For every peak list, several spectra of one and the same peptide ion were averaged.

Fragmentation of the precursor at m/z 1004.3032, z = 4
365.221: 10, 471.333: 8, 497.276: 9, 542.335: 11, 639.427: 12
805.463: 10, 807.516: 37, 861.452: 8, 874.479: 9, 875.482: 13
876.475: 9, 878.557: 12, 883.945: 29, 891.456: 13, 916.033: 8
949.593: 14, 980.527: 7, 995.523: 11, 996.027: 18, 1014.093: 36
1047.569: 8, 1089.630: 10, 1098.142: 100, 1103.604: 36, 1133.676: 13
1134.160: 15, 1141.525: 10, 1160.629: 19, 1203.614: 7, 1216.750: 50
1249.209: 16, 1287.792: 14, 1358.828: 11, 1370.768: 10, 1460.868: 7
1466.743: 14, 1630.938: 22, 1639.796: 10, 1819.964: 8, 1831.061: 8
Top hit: VKTN[Deamidated]SSSSVLVGPLFGSSAPAPVTVGNTAAPAVAAPAPAPVKK
Estimated confidence: good
Chemical formula: C180H297N47O56
Protein match: Maltose operon periplasmic protein (malM, P03841)
Taxon: Escherichia coli
Labelled peaks:
365.221: 10 [int(PAPV)], 471.333: 8 [y4], 497.276: 9 [?], 542.335: 11 [?], 639.427: 12 [y6]
805.463: 10 [?], 807.516: 37 [y8], 861.452: 8 [?], 874.479: 9 [?], 875.482: 13 [?]
876.475: 9 [?], 878.557: 12 [y9], 883.945: 29 [?], 891.456: 13 [b9], 916.033: 8 [y20++]
949.593: 14 [y10], 980.527: 7 [?], 995.523: 11 [?], 996.027: 18 [?], 1014.093: 36 [y22++]
1047.569: 8 [?], 1089.630: 10 [y24-NH3++], 1098.142: 100 [y24++], 1103.604: 36 [b11], 1133.676: 13 [?]
1134.160: 15 [?], 1141.525: 10 [?], 1160.629: 19 [b12], 1203.614: 7 [?], 1216.750: 50 [y13]
1249.209: 16 [y28++], 1287.792: 14 [y14], 1358.828: 11 [y15], 1370.768: 10 [b14], 1460.868: 7 [?]
1466.743: 14 [?], 1630.938: 22 [y18], 1639.796: 10 [?], 1819.964: 8 [b19], 1831.061: 8 [y20]

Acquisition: The specimen is from Escherichia coli. The fragmentation method was HCD.